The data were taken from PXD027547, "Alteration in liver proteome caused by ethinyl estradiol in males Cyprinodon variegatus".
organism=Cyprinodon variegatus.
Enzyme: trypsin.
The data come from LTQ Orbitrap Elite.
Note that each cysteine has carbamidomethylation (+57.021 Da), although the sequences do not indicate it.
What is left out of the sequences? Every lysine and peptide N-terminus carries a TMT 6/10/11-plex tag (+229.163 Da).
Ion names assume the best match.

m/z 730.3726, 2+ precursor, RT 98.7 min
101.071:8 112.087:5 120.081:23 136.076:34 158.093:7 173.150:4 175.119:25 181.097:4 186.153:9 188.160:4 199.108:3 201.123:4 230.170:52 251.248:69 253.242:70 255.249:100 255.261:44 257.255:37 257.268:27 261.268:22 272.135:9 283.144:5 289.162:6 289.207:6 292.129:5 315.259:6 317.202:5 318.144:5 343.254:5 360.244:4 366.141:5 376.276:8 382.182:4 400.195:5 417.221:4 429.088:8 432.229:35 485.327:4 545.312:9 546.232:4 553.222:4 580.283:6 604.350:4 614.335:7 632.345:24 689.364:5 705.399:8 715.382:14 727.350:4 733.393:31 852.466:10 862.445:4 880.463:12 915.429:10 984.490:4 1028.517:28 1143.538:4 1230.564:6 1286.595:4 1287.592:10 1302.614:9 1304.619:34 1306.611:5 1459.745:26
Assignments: 175.119 y1+ +R, 289.162 y2+ +N, 417.221 y3+ +Q, 580.283 y4+ +Y, 727.350 y5+ +F, 915.429 y7+ +ST, 1028.517 y8+ +L, 1143.538 y9+ +D, 317.202 b1+ +S, 432.229 b2+ +D, 545.312 b3+ +L, 632.345 b4+ +S, 733.393 b5+ +T, 880.463 b6+ +F, 158.093 y1-NH3+, 272.135 y2-NH3+, 400.195 y3-NH3+, 614.335 b4-H2O+, 715.382 b5-H2O+, 862.445 b6-H2O+, 289.207 a1+, 604.350 a4+, 705.399 a5+, 852.466 a6+, 1459.745 precursor+, 101.071 Q immonium, 112.087 R-NH3 immonium, 120.081 F immonium, 136.076 Y immonium, 230.170 cleaved tag
Plausible peptides:
1) SDLSTFYQNR 99%
Monoisotopic mass: 1458.7306 Da
Share of listed intensity explained: 44%
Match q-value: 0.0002
Residues the ladder does not order: none